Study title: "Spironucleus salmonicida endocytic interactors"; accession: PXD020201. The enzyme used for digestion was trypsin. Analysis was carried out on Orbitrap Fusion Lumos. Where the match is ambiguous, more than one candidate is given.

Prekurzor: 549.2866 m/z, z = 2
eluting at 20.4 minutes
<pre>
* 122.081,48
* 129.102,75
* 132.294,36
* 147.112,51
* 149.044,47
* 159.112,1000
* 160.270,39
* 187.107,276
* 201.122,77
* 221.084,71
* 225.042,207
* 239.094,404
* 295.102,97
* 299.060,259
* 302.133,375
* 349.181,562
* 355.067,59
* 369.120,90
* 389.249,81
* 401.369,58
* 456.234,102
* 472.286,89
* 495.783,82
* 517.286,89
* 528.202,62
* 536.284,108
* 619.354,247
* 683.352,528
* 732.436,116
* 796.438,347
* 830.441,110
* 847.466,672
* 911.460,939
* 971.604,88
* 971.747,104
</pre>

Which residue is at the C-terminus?
K, that is, lysine.

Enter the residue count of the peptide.
Residues: 9.

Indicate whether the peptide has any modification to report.
Yes. Modification entry: oxidation on M6.

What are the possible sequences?
SVDLFM(+15.99)NKK (secure)

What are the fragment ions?
129.10 is y1-H2O | 147.11 is y1 | 159.11 is a2 | 187.11 is b2 | 302.13 is b3 | 389.25 is y3 | 456.23 is y7++ | 472.29 is y4-CH4SO | 517.29 is precursor-CH4SO++ | 536.28 is y4 | 619.35 is y5-CH4SO | 683.35 is y5 | 732.44 is y6-CH4SO | 796.44 is y6 | 847.47 is y7-CH4SO | 911.46 is y7